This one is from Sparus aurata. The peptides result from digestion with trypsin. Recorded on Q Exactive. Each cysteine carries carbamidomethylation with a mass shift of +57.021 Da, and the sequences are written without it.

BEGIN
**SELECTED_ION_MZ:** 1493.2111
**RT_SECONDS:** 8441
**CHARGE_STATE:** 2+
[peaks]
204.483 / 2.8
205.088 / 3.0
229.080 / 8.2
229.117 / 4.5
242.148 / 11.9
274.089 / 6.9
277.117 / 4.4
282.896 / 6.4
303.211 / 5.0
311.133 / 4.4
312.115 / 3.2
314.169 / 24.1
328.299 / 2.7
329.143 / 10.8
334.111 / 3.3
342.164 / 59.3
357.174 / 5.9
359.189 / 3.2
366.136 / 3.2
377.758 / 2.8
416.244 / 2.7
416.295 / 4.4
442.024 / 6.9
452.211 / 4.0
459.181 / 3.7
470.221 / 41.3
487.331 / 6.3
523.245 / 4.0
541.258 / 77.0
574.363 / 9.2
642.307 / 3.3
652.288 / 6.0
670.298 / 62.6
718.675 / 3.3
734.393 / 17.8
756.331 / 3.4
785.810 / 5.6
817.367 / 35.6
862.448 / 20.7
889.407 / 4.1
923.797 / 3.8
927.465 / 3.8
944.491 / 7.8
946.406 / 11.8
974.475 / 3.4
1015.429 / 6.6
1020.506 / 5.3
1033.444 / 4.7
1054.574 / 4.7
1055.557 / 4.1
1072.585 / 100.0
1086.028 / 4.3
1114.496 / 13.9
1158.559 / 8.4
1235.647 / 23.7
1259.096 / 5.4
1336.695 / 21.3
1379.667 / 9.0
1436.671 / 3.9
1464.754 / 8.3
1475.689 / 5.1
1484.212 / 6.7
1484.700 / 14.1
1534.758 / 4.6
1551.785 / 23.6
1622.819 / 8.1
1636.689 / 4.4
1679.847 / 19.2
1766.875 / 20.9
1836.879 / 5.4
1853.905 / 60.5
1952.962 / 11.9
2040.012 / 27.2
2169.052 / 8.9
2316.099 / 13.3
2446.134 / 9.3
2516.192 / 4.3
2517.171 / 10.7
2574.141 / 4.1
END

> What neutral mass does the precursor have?
Mass (neutral) 2984.408 Da, computed as (m/z − 1.00728) × 2.

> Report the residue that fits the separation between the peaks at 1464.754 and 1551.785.
Observed difference: 87.031. Matching residue: serine (S). Residue mass: 87.032.

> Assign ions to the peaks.
y2 +RK 303.211, y3 +L 416.295, y4 +A 487.331, y5 +S 574.363, y6 +C 734.393, y7 +Q 862.448, y9 +PI 1072.585, y10 +Y 1235.647, y11 +T 1336.695, y12 +Q 1464.754, y13 +S 1551.785, y14 +A 1622.819, y15 +G 1679.847, y16 +S 1766.875, y17 +S 1853.905, y17(2+) 927.465, y18 +V 1952.962, y19 +S 2040.012, y19(2+) 1020.506, y20 +E 2169.052, y21 +F 2316.099, y21(2+) 1158.559, y23 +AE 2516.192, y26(2+) +DLQ 1436.671, b2 +[Acetyl]-AD 229.080, b3 +L 342.164, b4 +Q 470.221, b5 +A 541.258, b6 +E 670.298, b7 +F 817.367, b8 +E 946.406, b9 +S 1033.444, y9-H2O 1054.574, y9-NH3 1055.557, y13-NH3 1534.758, y17-NH3 1836.879, b4-H2O 452.211, b5-H2O 523.245, b6-H2O 652.288, b9-H2O 1015.429, b10-H2O 1114.496, a3 314.169, a6 642.307, prec-H2O(2+) 1484.212, prec-NH3(2+) 1484.700, int. DL 229.117, int. LQ 242.148, int. EF 277.117, int. QAE-H2O 311.133, int. QAE 329.143, int. DLQ 357.174

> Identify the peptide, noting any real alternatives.
[Acetyl]-ADLQAEFESVSSGASQTYPIQCSALRK
Probability: 99%

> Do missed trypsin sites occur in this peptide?
1 in total, after R26.

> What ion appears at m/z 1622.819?
m/z 1622.819 = y14; the last 14 residues (ASQTYPIQCSALRK), charge 1+.